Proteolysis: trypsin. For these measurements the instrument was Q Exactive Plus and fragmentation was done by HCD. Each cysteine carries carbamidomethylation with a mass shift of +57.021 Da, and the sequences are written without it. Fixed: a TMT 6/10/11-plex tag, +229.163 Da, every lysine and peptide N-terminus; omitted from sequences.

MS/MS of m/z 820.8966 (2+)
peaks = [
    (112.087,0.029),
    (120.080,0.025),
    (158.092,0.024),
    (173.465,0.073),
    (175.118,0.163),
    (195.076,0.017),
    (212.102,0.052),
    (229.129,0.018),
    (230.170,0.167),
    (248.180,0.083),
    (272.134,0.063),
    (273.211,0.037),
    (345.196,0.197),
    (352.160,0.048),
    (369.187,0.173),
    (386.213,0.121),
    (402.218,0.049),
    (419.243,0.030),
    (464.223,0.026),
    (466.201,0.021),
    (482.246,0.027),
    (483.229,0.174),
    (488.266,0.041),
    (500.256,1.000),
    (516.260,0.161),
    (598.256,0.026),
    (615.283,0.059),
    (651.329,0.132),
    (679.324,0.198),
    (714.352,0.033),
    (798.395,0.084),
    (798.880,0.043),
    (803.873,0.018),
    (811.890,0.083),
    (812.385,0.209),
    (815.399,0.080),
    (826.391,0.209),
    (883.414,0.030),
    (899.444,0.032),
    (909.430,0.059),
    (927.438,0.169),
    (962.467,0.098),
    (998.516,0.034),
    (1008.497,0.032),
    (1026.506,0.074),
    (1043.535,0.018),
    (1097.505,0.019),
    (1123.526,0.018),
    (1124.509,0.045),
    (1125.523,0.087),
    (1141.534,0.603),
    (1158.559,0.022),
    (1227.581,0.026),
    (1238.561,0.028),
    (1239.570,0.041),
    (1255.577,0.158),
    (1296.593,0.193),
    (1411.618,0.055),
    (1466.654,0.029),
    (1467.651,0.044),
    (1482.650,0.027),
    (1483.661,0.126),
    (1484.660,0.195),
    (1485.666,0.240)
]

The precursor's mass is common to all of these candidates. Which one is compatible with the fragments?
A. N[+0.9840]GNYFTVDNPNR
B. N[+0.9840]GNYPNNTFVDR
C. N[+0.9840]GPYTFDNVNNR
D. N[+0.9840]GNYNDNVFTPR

A fits best.

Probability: 99%
Ions assigned: imm. R-NH3 = 112.087; imm. F = 120.080; y1-NH3 = 158.092; y1 = 175.118; NP internal = 212.102; cleaved tag = 230.170; y2-NH3 = 272.134; b1 = 345.196; y3-NH3 = 369.187; y3 = 386.213; b2 = 402.218; y4-H2O = 482.246; y4-NH3 = 483.229; a3 = 488.266; y4 = 500.256; b3 = 516.260; y5-NH3 = 598.256; y5 = 615.283; a4 = 651.329; b4 = 679.324; y6 = 714.352; a5 = 798.395; parent-H2O 2+ = 811.890; parent-NH3 2+ = 812.385; y7 = 815.399; b5 = 826.391; a6 = 899.444; b6-H2O = 909.430; b6 = 927.438; y8 = 962.467; a7 = 998.516; b7-H2O = 1008.497; b7 = 1026.506; b8-H2O = 1123.526; b8-NH3 = 1124.509; y9 = 1125.523; b8 = 1141.534; a9 = 1227.581; y10 = 1239.570; b9 = 1255.577; y11 = 1296.593